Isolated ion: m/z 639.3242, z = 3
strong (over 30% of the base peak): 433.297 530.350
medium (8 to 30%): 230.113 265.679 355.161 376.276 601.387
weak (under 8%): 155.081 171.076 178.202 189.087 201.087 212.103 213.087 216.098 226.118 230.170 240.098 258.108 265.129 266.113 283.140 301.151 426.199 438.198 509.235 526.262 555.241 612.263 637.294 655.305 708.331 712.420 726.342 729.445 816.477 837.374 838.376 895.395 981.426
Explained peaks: 155.081 = internal PG, 171.076 = internal ST-H2O, 189.087 = internal ST, 201.087 = internal AE, 212.103 = b2-H2O, 213.087 = b2-NH3, 216.098 = internal SQ, 226.118 = internal APG, 230.113 = b2, 230.170 = cleaved tag, 240.098 = internal GAE-H2O, 258.108 = internal GAE, 265.679 = y3++, 283.140 = b3-H2O, 301.151 = b3, 355.161 = internal PGAE, 376.276 = y1, 426.199 = internal PGAEA, 433.297 = y2, 438.198 = b5-NH3, 509.235 = b6-NH3, 526.262 = b6, 530.350 = y3, 555.241 = internal PGAEAE, 601.387 = y4, 637.294 = b7-H2O, 655.305 = b7, 708.331 = b8-H2O, 712.420 = y5-NH3, 726.342 = b8, 729.445 = y5, 816.477 = y6, 837.374 = b9-H2O, 838.376 = b9-H2O isotope, 981.426 = b11-H2O
Ranking:
1) QTAPGAEAEGSTSQAPGK(tmt)	99%
Mods: a TMT 6/10/11-plex tag on K18
Molecular formula: C76[13C]4H131N22[15N]O31
Monoisotopic mass: 1914.9486 Da
Explained intensity: 95%
Cleavages seen: 11 of 17
Protein match: Alpha-taxilin (Txlna, Q6PAM1)
Residues: 36-53
Taxon: Mus musculus

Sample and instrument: The sample under study is from Mus musculus. Cleaved with trypsin. Instrument = Orbitrap Fusion Lumos; fragmentation = HCD.